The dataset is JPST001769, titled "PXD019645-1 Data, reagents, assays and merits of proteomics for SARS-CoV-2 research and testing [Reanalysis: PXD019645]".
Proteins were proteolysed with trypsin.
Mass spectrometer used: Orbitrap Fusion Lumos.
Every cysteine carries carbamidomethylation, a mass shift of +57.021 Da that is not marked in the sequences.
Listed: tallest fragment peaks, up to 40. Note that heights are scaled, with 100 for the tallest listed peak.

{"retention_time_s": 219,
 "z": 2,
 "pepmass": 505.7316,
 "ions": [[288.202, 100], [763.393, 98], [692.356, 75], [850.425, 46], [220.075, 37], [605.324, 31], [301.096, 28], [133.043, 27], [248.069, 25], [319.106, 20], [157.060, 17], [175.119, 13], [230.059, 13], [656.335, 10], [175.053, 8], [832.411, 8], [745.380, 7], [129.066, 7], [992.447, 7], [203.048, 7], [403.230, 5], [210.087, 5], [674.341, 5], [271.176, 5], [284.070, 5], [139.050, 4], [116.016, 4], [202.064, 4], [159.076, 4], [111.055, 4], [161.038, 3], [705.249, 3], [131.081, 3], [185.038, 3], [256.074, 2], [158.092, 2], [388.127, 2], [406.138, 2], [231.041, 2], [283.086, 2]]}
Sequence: CSASTTDLR
How sure: 99%
Elemental formula: C38H67N13O17S | Bonds covered: 7 of 8
Fragment annotation:
175.119  y1
288.202  y2
403.230  y3
605.324  y5
692.356  y6
763.393  y7
850.425  y8
248.069  b2
319.106  b3
406.138  b4
158.092  y1-NH3
271.176  y2-NH3
674.341  y6-H2O
745.380  y7-H2O
832.411  y8-H2O
230.059  b2-H2O
301.096  b3-H2O
388.127  b4-H2O
705.249  b7-H2O
133.043  a1
220.075  a2
131.081  internal SA-CO
159.076  internal SA